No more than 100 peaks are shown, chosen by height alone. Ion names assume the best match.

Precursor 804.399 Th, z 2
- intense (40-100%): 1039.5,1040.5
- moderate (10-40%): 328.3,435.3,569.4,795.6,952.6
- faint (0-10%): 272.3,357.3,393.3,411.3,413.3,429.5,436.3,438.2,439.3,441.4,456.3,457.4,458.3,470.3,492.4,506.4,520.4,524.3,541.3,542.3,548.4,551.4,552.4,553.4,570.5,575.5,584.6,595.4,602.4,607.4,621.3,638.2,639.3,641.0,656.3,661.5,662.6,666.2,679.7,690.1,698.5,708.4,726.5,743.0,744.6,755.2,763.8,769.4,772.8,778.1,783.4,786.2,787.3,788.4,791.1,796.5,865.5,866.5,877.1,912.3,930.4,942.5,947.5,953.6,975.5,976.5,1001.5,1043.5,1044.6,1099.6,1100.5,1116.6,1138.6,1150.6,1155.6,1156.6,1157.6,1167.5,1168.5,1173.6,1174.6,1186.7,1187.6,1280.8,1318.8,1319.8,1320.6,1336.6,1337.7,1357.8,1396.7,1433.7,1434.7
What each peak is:
- y3 +FLR, 435.3
- y4 +G, 492.4
- y5 +D, 607.4
- y9, 1039.5
- y9^2, 520.4
- y10 +Q, 1167.5
- y11^2 +L, 641.0
- y12^2 +D, 698.5
- b3 +VLD, 328.3
- b4 +L, 441.4
- b5 +Q, 569.4
- b10, 1116.6
- b11 +G, 1173.6
- b5-18, 551.4
- b5-17, 552.4
- b10-17, 1099.6
- b11-18, 1155.6
- b11-17, 1156.6
- a4, 413.3
- a5, 541.3
- y3 M+1, 436.3
- b5-17 M+1, 553.4
- b5 M+1, 570.5
- y9 M+1, 1040.5
- b10-17 M+1, 1100.5
- b11-17 M+1, 1157.6
- y10 M+1, 1168.5
- b11 M+1, 1174.6
Leading candidate: VLDLQPM(ox)GMDGFLR
Certainty: 98%
Competing matches: -
Mods: oxidation on M7
Explained intensity: 56%
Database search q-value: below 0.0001
Precursor neutral mass: 1606.783 Da

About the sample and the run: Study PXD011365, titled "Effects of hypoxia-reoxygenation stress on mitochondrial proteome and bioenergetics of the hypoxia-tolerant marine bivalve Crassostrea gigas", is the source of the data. The analysed material came from Magallana gigas. Gill mitochondria isolated; total proteins separated by 1D PAGE and in-gel trypsin digested (LTQ Orbitrap Classic), or phosphoproteins enriched with Pro-Q Diamond, short 1D PAGE cleanup, in-gel digestion, StageTips; C18 nanoLC, data-dependent CID MS/MS on LTQ Orbitrap Velos. Sample details: material: gill mitochondria; extract: phosphoprotein-enriched mitochondrial proteins. The protein sample was treated with trypsin for digestion. Low-resolution MS/MS; allow 0.5 m/z on fragment masses.